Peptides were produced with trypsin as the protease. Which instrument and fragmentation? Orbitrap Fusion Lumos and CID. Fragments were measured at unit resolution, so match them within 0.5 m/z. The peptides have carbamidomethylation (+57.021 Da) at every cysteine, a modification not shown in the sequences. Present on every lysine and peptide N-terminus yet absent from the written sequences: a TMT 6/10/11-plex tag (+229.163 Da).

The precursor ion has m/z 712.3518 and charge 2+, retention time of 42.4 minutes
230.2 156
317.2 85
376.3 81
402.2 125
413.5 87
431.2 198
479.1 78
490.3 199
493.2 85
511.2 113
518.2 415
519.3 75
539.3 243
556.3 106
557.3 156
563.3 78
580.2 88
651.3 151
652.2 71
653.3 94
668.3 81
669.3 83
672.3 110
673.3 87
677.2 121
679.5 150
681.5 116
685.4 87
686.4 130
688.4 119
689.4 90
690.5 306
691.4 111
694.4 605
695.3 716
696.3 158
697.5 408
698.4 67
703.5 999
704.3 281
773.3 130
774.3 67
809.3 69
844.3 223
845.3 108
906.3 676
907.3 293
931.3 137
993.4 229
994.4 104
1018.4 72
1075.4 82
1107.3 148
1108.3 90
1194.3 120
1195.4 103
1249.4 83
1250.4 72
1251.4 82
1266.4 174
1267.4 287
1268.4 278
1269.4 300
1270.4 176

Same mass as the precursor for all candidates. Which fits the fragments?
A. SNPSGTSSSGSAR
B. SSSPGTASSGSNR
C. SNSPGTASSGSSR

SNSPGTASSGSSR, option C.

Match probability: 0.99
Fragment annotation:
317.2 → b_1
431.2 → b_2
490.3 → a_3
493.2 → y_5
518.2 → b_3
519.3 → b_3 13C
563.3 → y_6-NH3
580.2 → y_6
651.3 → y_7
652.2 → y_7 13C
672.3 → b_5
703.5 → parent-H2O++
773.3 → b_6
774.3 → b_6 13C
809.3 → y_9
844.3 → b_7
845.3 → b_7 13C
906.3 → y_10
907.3 → y_10 13C
931.3 → b_8
993.4 → y_11
994.4 → y_11 13C
1018.4 → b_9
1075.4 → b_10
1107.3 → y_12
1108.3 → y_12 13C
1249.4 → b_12
1250.4 → b_12 13C